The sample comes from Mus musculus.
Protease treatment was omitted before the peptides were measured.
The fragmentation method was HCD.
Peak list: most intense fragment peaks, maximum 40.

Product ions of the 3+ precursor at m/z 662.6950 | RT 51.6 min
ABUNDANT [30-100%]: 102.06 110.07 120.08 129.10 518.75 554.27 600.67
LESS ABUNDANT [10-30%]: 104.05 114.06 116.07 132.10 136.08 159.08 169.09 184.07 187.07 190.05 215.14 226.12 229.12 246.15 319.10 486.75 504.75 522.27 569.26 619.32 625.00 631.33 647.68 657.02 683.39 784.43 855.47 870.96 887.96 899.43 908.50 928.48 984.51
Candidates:
1. ADQRVLTAEEKKELENL (90%)
Mods: none
Chemical formula: C84H144N24O31
Mass error: +10.2 ppm
Backbone bonds with an ion: 7 of 16
Source protein: Secretogranin-1 (Chgb, P16014)
Location: 643-659
Taxon: Mus musculus
Ions assigned: y1 = 132.10; y2 = 246.15; y15+++ = 600.67; b2 = 187.07; b6 = 683.39; b7 = 784.43; b8 = 855.47; b9 = 984.51; b15++ = 870.96; y2-NH3 = 229.12; a2 = 159.08; precursor-NH3+++ = 657.02; imm. E = 102.06